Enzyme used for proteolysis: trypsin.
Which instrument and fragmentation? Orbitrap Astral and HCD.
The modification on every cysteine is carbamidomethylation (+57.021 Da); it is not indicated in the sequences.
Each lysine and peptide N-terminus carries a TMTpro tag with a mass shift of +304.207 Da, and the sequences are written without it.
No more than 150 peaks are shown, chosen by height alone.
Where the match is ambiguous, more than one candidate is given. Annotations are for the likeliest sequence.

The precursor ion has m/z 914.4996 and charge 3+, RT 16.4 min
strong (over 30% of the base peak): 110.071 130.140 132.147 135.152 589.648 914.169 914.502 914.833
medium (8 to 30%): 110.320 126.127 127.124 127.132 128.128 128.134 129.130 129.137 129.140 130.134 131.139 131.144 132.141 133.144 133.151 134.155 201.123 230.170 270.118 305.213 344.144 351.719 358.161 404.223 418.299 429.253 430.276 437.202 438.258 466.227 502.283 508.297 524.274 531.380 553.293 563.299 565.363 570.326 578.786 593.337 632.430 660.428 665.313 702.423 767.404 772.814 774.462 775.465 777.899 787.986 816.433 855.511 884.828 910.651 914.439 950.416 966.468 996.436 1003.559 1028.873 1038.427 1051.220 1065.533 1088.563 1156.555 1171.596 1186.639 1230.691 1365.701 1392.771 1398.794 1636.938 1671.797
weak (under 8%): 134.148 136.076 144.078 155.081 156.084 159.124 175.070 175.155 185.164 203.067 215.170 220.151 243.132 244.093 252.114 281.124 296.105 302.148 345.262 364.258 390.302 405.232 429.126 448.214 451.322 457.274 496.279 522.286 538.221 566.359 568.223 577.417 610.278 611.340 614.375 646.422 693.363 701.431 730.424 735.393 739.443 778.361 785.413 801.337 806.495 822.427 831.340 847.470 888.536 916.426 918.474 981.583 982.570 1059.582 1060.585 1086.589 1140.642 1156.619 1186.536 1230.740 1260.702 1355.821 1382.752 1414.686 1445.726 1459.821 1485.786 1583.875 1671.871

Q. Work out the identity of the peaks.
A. 914.502 (precursor 3+), 130.140 (tag reporter), 110.071 (Imm-H), 135.152 (tag reporter), 132.147 (tag reporter), 914.833 (precursor 3+ isotope), 565.363 (y2), 130.134 (tag reporter), 129.137 (tag reporter), 131.144 (tag reporter), 126.127 (tag reporter), 127.124 (tag reporter), 1003.559 (b6), 305.213 (whole tag), 418.299 (b1), 1156.555 (y6), 128.134 (tag reporter), 133.151 (tag reporter), 660.428 (b3), 133.144 (tag reporter), 531.380 (b2), 134.155 (tag reporter), 128.128 (tag reporter), 127.132 (tag reporter), 702.423 (y3), 578.786 (y6 2+), 131.139 (tag reporter), 129.140 (tag reporter), 344.144 (internal DLD), 129.130 (tag reporter), 1365.701 (y8-NH3), 816.433 (y4-NH3), 132.141 (tag reporter), 358.161 (internal LED), 351.719 (y3 2+), 632.430 (a3), 1260.702 (b9), 390.302 (a1), 134.148 (tag reporter), 136.076 (Imm-Y), 451.322 (y1), 1382.752 (y8), 568.223 (internal ICYM), 888.536 (b5), 918.474 (y13-H2O 2+)

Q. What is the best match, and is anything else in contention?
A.
1) ILEDLDSLGVLICYMHNK 0.99